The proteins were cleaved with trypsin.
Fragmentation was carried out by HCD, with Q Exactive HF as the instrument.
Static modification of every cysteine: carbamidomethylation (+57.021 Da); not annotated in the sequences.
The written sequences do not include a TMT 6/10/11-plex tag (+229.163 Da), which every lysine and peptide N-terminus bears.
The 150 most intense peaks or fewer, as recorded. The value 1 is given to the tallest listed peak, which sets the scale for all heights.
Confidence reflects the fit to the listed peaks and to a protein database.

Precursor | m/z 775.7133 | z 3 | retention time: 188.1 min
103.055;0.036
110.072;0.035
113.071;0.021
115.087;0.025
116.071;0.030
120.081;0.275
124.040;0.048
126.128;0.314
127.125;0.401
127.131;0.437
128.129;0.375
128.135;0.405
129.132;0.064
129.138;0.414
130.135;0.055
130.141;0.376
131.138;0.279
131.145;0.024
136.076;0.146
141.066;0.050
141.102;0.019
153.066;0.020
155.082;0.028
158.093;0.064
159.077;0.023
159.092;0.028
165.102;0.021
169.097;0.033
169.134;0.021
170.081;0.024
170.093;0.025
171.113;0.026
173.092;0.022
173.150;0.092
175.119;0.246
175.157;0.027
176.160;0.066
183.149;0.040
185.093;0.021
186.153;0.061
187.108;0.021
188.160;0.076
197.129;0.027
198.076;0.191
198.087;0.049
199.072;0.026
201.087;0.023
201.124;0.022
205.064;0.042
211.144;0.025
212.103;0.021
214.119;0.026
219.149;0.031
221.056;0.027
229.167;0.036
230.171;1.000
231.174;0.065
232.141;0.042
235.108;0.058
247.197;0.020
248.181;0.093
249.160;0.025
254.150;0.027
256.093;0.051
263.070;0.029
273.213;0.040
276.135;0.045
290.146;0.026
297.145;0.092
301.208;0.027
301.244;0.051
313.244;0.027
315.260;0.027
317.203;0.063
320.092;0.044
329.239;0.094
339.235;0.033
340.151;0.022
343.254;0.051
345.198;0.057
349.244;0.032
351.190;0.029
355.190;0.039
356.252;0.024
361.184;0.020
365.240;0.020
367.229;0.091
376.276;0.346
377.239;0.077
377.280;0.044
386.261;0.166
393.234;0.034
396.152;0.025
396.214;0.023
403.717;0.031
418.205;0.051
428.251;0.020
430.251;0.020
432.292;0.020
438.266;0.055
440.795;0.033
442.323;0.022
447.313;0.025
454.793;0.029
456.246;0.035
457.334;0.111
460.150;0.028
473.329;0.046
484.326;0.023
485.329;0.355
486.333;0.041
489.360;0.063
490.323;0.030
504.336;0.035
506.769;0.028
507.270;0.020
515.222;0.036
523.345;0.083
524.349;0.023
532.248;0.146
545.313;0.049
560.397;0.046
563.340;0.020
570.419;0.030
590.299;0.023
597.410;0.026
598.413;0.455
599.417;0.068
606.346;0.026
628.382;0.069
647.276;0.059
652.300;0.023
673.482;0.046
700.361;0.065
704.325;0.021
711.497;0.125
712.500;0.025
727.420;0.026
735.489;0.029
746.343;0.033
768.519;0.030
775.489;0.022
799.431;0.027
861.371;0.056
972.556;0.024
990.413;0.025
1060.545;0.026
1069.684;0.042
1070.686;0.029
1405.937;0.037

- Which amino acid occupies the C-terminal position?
  It is arginine (R).

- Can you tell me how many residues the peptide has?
  It has 20 residues.

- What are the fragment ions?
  {"175.12": "y1 +R", "290.15": "y2 +D", "361.18": "y3 +A", "418.21": "y4 +G", "532.25": "y5 +N", "647.28": "y6 +D", "746.34": "y7 +V", "861.37": "y8 +D", "990.41": "y9 +E", "329.24": "b1 +V", "386.26": "b2 +G", "485.33": "b3 +V", "598.41": "b4 +L", "711.50": "b5 +L", "768.52": "b6 +G", "158.09": "y1-NH3", "515.22": "y5-NH3", "301.24": "a1", "457.33": "a3", "570.42": "a4", "320.09": "internal GM(ox)D", "120.08": "Imm-F", "230.17": "cleaved tag", "126.13": "reporter ion", "127.13": "reporter ion", "127.13": "reporter ion", "128.13": "reporter ion", "128.14": "reporter ion", "129.13": "reporter ion", "129.14": "reporter ion", "130.14": "reporter ion", "130.14": "reporter ion", "131.14": "reporter ion", "131.15": "reporter ion", "231.17": "cleaved tag iso1", "486.33": "b3 iso1", "599.42": "b4 iso1", "712.50": "b5 iso1"}

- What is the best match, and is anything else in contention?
  VGVLLGTGM(ox)DFEDVDNGADR
Certainty: 99%

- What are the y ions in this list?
  y1, y2, y3, y4, y5, y6, y7, y8 and y9.